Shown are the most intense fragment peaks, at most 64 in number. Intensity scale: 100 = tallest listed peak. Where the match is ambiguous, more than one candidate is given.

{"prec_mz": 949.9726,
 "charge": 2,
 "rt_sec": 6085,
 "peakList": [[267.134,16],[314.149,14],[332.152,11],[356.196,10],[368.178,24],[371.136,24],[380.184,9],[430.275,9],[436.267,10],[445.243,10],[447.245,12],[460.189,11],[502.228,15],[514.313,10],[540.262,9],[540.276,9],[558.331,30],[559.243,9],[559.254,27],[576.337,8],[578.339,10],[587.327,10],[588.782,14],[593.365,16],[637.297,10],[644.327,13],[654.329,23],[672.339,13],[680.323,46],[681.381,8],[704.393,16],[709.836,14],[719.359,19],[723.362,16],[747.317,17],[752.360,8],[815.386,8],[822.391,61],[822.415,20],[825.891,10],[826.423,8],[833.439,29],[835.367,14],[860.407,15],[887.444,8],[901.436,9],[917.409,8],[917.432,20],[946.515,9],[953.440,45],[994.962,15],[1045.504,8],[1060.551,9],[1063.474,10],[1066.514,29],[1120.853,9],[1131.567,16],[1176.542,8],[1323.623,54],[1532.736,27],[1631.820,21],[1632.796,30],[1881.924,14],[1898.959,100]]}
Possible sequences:
- FTTLLQELMAAFEAEGK 90%
Mods: none; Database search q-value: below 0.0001; Neutral mass: 1897.931 Da; Order not shown by the fragments: F1-L5, F12-K17
Ion assignments: {"445.243": "b4-H2O", "502.228": "int(QELM)", "558.331": "b5-H2O", "576.337": "b5", "680.323": "y6", "704.393": "b6", "822.391": "y8", "833.439": "b7", "946.515": "b8", "953.440": "y9", "1060.551": "b9-NH3", "1066.514": "y10", "1131.567": "b10-NH3", "1323.623": "y12", "1532.736": "y14-NH3", "1898.959": "precursor"}

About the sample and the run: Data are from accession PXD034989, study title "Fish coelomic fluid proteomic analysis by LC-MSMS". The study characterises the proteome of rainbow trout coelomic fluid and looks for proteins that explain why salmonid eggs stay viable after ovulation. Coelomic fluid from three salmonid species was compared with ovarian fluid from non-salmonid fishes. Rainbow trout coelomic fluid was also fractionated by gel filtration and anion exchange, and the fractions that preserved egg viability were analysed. Proteolytic enzyme: trypsin. MS/MS acquired on timsTOF Pro.